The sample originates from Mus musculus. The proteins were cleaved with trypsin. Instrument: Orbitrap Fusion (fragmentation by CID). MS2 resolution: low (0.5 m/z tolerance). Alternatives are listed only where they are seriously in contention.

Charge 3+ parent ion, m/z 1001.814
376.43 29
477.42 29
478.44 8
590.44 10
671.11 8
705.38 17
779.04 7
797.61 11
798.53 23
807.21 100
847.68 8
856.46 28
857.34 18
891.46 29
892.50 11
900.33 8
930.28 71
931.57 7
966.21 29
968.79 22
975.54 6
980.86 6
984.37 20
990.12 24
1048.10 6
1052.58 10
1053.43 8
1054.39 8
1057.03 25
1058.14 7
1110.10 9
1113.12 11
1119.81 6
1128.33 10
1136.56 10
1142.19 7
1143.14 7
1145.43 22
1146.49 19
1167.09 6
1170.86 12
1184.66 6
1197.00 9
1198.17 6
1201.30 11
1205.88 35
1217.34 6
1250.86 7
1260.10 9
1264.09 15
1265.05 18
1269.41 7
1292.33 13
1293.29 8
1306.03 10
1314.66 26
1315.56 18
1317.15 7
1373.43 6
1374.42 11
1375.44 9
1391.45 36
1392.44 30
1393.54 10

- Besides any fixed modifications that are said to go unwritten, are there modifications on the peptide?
  Yes, this peptide carries a TMT 6/10/11-plex tag on K24.

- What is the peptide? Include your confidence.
  EEILDNWNMFVGSQATNYGEDLTK[TMT6plex], 0.99

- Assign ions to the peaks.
  y1 376.43, y2 477.42, y2 13C 478.44, y3 590.44, y10 2+ 671.11, y4 705.38, y13 2+ 807.21, y14 2+ 856.46, y6 891.46, y6 13C 892.50, b7 900.33, y15 2+ 930.28, b17 2+ 975.54, b18-H2O 2+ 1048.10, y17 2+ 1052.58, y7 1054.39, b18 2+ 1057.03, b9-NH3 1128.33, y18-H2O 2+ 1136.56, b9 or y18 2+ 1145.43, y20 2+ 1260.10, b22 2+ 1264.09, y9 1269.41, b10 1292.33, b10 13C 1293.29, b23 2+ 1314.66, b11 1391.45, b11 13C 1392.44

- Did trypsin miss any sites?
  There are none.